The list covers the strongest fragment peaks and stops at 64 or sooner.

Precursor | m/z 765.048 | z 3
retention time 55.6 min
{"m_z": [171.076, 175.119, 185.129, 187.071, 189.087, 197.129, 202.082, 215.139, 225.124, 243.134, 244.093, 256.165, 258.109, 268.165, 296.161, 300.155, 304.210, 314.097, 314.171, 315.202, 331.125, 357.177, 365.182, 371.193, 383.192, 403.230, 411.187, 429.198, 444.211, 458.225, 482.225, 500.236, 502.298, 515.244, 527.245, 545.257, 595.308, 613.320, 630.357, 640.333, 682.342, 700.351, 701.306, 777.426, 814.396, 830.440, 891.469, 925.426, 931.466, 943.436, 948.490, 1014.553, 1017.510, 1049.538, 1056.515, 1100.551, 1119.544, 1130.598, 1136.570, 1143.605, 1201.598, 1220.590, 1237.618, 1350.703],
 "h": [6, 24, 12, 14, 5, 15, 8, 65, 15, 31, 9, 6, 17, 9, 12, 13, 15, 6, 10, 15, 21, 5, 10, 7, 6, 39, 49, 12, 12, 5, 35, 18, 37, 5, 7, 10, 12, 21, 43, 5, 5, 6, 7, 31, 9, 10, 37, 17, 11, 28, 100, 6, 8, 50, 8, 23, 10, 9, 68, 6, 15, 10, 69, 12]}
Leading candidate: ELADALSNELTSTGNFQVVER (99%)
Modified residues: none; Calculated monoisotopic mass: 2292.1234 Da; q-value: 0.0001; From protein: Sll1835 protein (sll1835, P73111); Organism: Synechocystis sp.
Identified fragments: 171.08: internal-TS-H2O, 175.12: y_1, 185.13: internal-LA, 187.07: internal-AD, 189.09: internal-TS, 202.08: internal-SN, 215.14: a_2, 225.12: b_2-H2O, 243.13: b_2, 244.09: internal-NE, 258.11: internal-ADA, 296.16: b_3-H2O, 300.16: internal-LAD, 314.17: b_3, 331.13: internal-SNE, 357.18: internal-NEL, 371.19: internal-LADA, 403.23: y_3, 411.19: b_4-H2O, 429.20: b_4, 444.21: internal-LSNE, 458.23: internal-NELT, 482.23: b_5-H2O, 500.24: b_5, 502.30: y_4, 595.31: b_6-H2O, 613.32: b_6, 630.36: y_5, 682.34: b_7-H2O, 700.35: b_7, 777.43: y_6, 814.40: b_8, 891.47: y_7, 925.43: b_9-H2O, 931.47: y_8-NH3, 943.44: b_9, 948.49: y_8, 1049.54: y_9, 1056.52: b_10, 1119.54: y_10-NH3, 1136.57: y_10, 1220.59: y_11-NH3, 1237.62: y_11, 1350.70: y_12

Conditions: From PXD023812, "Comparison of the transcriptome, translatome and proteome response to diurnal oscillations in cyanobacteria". The sample was taken from Synechocystis sp. PCC 6803 substr. GT-I. The sample: strain: PCC 6803 substrain GT-I; material: cells; medium: BG-11; setting: turbidostat photobioreactor, artificial day-night light regime, 7% CO2. Cleaved with trypsin. The instrument was Q Exactive HF, and the fragmentation method was HCD.